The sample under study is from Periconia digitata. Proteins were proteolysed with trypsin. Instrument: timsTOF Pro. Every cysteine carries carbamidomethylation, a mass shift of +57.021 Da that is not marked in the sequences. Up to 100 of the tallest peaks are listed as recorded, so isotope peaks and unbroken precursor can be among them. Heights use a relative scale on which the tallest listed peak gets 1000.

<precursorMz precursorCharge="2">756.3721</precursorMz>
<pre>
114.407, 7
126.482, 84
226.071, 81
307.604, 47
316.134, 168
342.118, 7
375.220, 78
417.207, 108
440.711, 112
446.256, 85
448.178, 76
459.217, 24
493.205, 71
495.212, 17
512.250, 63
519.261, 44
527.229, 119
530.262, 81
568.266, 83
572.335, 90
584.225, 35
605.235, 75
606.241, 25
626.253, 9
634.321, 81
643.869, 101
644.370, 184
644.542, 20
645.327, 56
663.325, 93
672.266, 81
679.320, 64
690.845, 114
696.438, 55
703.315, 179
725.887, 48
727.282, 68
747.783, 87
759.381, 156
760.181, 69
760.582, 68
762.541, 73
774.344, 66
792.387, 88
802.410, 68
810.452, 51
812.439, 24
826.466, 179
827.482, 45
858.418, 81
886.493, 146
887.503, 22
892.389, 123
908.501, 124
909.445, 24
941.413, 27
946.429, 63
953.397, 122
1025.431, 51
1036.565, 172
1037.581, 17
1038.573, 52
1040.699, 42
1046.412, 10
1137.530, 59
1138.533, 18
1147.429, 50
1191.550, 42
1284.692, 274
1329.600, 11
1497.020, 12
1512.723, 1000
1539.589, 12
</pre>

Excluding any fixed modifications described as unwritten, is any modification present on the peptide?
No, none.

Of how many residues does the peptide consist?
Its length is 13 residues.

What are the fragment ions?
375.220 y(3) +VEK, 446.256 y(4) +A, 908.501 y(8), 1036.565 y(9) +Q, 690.845 y(12)++ +TNE, 703.315 b(6), 953.397 b(8) +YS, 1137.530 b(10) +LA, 1138.533 b(10) isotope

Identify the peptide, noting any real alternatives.
MTNEQVYSLAVEK - 0.98

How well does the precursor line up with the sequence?
Referenced to the computed m/z of 756.3741, the error is -2.7 ppm.

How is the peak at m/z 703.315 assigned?
m/z 703.315, ion b(6), the first 6 residues (MTNEQV), charge 1+.

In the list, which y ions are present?
y3, y4, y8, y9 and y12.

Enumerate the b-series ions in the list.
b6, b8 and b10.